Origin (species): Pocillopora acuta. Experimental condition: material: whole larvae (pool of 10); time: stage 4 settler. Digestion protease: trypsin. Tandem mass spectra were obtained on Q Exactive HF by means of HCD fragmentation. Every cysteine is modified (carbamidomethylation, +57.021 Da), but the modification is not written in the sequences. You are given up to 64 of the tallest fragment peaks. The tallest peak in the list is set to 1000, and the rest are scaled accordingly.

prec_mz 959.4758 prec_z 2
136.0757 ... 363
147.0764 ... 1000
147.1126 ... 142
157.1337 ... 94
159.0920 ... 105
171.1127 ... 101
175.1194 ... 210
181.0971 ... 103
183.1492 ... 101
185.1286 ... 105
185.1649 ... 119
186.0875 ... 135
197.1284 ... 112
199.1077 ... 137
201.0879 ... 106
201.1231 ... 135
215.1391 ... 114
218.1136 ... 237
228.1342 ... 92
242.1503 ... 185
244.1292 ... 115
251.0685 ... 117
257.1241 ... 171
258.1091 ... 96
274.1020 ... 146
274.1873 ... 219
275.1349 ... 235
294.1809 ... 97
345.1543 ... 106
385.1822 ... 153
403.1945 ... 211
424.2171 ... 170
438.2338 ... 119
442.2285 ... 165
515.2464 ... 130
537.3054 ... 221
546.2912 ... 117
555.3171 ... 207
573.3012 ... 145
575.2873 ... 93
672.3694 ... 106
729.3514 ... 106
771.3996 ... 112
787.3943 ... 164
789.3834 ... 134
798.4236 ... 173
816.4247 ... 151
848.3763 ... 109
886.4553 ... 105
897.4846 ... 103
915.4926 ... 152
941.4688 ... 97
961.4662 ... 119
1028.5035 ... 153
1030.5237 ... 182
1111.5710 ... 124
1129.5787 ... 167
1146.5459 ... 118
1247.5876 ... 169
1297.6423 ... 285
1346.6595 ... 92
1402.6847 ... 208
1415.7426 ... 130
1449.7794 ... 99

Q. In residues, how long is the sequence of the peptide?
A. It contains 20 residues.

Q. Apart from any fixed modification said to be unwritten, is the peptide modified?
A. No modifications to list.

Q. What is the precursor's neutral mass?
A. Applying (m/z − 1.00728) × 2 yields 1916.937 Da.

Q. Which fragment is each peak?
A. {"147.0764": "y1 +Q", "218.1136": "y2 +A", "275.1349": "y3 +G", "403.1945": "y4 +Q", "244.1292": "b3 +VGS", "442.2285": "b5 +PT", "555.3171": "b6 +I", "816.4247": "b9 +GGF", "915.4926": "b10 +V", "1030.5237": "b11 +D", "1129.5787": "b12 +V", "1402.6847": "b15 +TGD", "201.0879": "y2-NH3", "257.1241": "y3-H2O", "258.1091": "y3-NH3", "385.1822": "y4-H2O", "424.2171": "b5-H2O", "537.3054": "b6-H2O", "897.4846": "b10-H2O", "1111.5710": "b12-H2O", "171.1127": "int IG", "181.0971": "int PT-H2O", "186.0875": "int QG", "197.1284": "int TI-H2O", "199.1077": "int PT", "201.1231": "int VT", "215.1391": "int TI", "228.1342": "int IGG", "242.1503": "int LQ", "274.1020": "int TGD", "573.3012": "int PTIGGF"}

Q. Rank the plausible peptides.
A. VGSPTIGGFVDVTGDLQGAQ
Confidence in the match: high

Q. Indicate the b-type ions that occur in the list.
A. b3, b5, b6, b9, b10, b11, b12 and b15.

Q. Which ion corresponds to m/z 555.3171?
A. Peak m/z 555.3171 -> b6: the first 6 residues (VGSPTI), charge 1+.

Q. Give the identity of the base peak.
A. The peak at m/z 147.0764 belongs to y1, i.e. the last residue (Q), charge 1+.